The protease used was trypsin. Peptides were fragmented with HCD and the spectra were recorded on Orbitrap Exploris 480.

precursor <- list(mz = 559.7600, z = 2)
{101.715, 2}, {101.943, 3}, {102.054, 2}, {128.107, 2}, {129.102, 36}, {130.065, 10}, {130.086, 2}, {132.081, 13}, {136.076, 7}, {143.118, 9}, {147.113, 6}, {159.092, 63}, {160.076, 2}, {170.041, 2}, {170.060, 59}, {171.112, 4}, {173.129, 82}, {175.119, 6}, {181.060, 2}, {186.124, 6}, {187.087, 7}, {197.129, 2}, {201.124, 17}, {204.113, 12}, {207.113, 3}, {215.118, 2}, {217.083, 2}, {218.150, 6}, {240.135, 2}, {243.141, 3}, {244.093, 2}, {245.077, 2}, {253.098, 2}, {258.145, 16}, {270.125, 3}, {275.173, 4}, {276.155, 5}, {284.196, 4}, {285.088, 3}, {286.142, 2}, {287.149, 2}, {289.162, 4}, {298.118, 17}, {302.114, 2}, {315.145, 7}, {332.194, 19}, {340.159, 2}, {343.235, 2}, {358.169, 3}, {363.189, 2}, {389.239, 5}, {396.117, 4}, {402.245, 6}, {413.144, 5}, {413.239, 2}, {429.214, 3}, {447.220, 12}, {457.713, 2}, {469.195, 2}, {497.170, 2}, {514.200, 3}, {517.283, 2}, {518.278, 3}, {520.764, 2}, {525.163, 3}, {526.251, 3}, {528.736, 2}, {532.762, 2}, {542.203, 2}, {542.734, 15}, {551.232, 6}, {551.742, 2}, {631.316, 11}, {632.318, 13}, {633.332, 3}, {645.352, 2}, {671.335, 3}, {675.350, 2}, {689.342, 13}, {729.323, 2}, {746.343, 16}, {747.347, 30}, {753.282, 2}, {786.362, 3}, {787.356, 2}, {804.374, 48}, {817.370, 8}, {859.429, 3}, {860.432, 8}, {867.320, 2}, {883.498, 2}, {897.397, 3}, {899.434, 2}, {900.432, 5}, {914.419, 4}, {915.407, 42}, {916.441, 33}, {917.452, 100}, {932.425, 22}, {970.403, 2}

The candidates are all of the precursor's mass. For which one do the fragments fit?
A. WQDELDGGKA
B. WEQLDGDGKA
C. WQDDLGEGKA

The peptide is WQDELDGGKA (A). Count the b and y ions that match: 8 for A, 5 for B and 6 for C.

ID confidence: 99%
Fragment assignments: 102.054 = immonium E, 159.092 = immonium W, 201.124 = y2-NH3, 218.150 = y2, 258.145 = y3-NH3, 275.173 = y3, 286.142 = internal LDG, 287.149 = a2, 298.118 = b2-NH3, 315.145 = b2, 332.194 = y4, 358.169 = internal DGGK, 413.144 = b3-NH3, 429.214 = y5-H2O, 447.220 = y5, 457.713 = y9-H2O++, 671.335 = y7-H2O, 689.342 = y7, 786.362 = y8-H2O, 787.356 = y8-NH3, 804.374 = y8, 914.419 = y9-H2O, 915.407 = y9-NH3, 932.425 = y9